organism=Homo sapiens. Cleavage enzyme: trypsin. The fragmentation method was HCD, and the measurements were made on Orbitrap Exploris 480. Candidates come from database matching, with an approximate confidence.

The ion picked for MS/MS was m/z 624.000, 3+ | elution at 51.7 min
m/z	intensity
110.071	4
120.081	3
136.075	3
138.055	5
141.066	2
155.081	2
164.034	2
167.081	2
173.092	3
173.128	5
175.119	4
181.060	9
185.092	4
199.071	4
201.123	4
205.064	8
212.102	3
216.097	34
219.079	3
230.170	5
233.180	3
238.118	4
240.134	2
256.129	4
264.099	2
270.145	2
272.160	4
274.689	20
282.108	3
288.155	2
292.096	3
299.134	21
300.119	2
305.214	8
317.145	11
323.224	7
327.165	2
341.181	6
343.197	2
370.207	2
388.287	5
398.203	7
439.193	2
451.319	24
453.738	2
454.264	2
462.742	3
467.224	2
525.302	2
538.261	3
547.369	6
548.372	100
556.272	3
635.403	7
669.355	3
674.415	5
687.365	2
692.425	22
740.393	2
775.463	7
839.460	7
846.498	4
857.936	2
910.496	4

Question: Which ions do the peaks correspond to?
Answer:
451.32,y1 +K[TMTpro]
548.37,y2 +P
274.69,y2²⁺
635.40,y3 +S
692.43,y4 +G
839.46,y5 +M[Oxidation]
910.50,y6 +A
216.10,b2 +SQ
317.15,b3 +T
687.37,b7
674.42,y4-H2O
775.46,y5-CH4SO
846.50,y6-CH4SO
199.07,b2-NH3
299.13,b3-H2O
300.12,b3-NH3
398.20,b4-H2O
556.27,b6-H2O
669.36,b7-H2O
740.39,b8-H2O
155.08,int(AT-H2O)
167.08,int(SP-H2O)
173.09,int(AT)
173.13,int(TV-CO)
185.09,int(SP)
201.12,int(TV)
205.06,int(M[Oxidation]G)
219.08,int(AM[Oxidation])
270.15,int(TVS-H2O)
272.16,int(SAI)
288.16,int(TVS)
292.10,int(M[Oxidation]GS)
343.20,int(SAIA)
305.21,whole tag

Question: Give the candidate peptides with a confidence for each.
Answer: SQTVSAIATTAM[Oxidation]GSPK[TMTpro], 0.99